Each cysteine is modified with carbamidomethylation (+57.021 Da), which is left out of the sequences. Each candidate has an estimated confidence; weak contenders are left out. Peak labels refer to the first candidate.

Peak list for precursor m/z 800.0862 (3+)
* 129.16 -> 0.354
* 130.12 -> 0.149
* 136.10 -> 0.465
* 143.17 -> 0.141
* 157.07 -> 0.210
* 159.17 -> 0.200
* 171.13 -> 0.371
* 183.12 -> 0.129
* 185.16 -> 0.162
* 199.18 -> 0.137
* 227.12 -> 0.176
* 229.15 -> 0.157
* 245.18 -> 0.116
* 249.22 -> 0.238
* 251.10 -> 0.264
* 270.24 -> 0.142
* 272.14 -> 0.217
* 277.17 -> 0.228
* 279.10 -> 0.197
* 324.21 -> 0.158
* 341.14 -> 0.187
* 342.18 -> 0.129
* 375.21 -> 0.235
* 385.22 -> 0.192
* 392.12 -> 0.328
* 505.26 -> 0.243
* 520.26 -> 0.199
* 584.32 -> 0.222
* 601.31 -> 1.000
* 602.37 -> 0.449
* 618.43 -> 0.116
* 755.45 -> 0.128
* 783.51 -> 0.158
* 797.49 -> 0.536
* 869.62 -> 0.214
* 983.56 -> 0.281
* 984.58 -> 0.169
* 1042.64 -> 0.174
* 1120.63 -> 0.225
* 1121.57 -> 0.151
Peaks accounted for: 375.21 y3 +NNK | 601.31 y5 +PE | 797.49 y7 +PV | 983.56 y8 +W | 1120.63 y9 +H | 755.45 y12^2+ +YLI | 869.62 y14^2+ +DL | 171.13 b2 +LG | 270.24 b3 +V | 385.22 b4 +D | 129.16 y1-H2O | 584.32 y5-NH3 | 143.17 a2 | 520.26 a5 | 136.10 imm Y | 159.17 imm W | 602.37 y5 isotope | 984.58 y8 isotope | 1121.57 y9 isotope
Possible sequences:
#1 LGVDYLDLYLIHWPVPENNK (0.99)
Modifications: none | Formula: C114H168N26O31 | Precursor mass error: -0.0 ppm | Source protein: Aldo-keto reductase MSMEG_2408/MSMEI_2347 (MSMEG_2408, A0QV10) | Residues: 96-115 | Observed mass: 2397.237 Da

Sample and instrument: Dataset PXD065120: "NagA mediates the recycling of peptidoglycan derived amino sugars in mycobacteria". Sample organism: Mycolicibacterium smegmatis. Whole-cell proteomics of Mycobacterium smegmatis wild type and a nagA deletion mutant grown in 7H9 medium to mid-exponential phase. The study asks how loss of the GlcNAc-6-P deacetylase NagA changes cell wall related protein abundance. Conditions of this sample: material: whole cells; medium: Middlebrook 7H9; time: mid-exponential phase (OD600 0.8); genotype: wild type. The proteins were cleaved with trypsin. Acquisition was done on Orbitrap Fusion. Fragment m/z values are accurate only to about 0.5.